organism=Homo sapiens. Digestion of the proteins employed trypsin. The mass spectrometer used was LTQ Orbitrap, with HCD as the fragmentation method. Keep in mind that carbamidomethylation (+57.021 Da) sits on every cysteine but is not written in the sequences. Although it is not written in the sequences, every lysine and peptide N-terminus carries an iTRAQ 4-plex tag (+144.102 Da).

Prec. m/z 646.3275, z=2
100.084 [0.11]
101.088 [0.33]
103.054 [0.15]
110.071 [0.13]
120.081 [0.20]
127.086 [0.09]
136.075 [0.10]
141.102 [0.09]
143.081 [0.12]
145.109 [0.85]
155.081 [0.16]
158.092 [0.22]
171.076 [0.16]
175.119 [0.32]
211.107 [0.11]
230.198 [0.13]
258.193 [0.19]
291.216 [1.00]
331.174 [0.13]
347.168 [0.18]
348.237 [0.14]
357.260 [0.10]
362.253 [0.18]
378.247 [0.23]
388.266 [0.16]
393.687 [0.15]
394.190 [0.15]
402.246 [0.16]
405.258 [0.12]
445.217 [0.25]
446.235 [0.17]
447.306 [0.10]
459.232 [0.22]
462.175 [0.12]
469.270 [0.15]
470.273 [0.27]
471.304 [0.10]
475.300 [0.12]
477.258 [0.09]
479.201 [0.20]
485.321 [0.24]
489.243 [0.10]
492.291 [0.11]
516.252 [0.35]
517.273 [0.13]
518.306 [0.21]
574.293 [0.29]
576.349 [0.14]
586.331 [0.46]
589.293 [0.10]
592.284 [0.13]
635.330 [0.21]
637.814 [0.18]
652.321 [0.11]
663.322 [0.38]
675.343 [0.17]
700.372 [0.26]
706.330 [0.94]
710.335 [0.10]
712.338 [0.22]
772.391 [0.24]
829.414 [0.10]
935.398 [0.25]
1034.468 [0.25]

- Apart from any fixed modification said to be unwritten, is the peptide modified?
  Modifications to report: none.

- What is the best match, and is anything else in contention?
  * LVGGDNLCSGR (firm)

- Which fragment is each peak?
  145.109  intact tag
158.092  y(1)-17
175.119  y(1)
230.198  a(1)
258.193  b(1)
357.260  b(2)
462.175  y(4)-17
471.304  b(4)
479.201  y(4)
586.331  b(5)
592.284  y(5)
637.814  precursor-17^2
700.372  b(6)
706.330  y(6)
935.398  y(9)
1034.468  y(10)

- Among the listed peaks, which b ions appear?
  b1, b2, b4, b5 and b6.